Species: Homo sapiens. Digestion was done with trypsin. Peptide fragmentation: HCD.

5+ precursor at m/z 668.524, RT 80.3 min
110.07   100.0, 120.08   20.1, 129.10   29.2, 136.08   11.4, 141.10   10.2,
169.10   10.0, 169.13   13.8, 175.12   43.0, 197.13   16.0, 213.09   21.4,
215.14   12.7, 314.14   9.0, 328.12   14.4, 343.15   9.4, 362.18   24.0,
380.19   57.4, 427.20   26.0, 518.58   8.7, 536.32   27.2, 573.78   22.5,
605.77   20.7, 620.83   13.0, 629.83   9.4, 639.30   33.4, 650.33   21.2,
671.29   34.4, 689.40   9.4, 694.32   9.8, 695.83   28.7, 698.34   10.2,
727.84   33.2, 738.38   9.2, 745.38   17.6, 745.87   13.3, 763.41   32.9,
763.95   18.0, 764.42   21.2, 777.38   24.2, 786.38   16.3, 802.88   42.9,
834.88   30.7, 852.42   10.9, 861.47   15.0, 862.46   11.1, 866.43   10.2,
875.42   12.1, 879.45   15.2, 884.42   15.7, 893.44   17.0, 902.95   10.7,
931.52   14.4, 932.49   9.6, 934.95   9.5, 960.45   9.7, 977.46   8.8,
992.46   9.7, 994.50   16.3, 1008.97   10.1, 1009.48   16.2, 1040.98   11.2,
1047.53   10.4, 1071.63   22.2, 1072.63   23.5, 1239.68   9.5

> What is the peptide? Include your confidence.
ELHPVLKNPDDPDTVDVIMHM(+15.99)LDRDHDR
Estimated confidence: 0.90
Other contenders: ELHPVLKNPDDPDTVDVIM(+15.99)HMLDRDHDR 0.05

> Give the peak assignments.
110.07 imm H; 169.13 internal PV-CO; 175.12 y1; 197.13 internal PV; 213.09 internal PD; 215.14 a2; 314.14 internal PDT; 328.12 internal PDD; 362.18 b3-H2O; 380.19 b3; 427.20 y3; 518.58 y12^3; 573.78 y9-CH4SO^2; 605.77 y9^2; 620.83 b11-H2O^2; 629.83 b11^2; 639.30 y10-CH4SO^2; 671.29 y10^2; 689.40 b6; 694.32 y17^3; 695.83 y11-CH4SO^2; 698.34 y5; 727.84 y11^2; 777.38 y12^2; 786.38 b14^2; 802.88 y13-CH4SO^2; 834.88 y13^2; 852.42 y14-CH4SO^2; 875.42 y14-H2O^2; 884.42 y14^2; 893.44 b16^2; 934.95 y15^2; 960.45 y16-CH4SO^2; 992.46 y16^2; 1009.48 y8-CH4SO; 1040.98 y17^2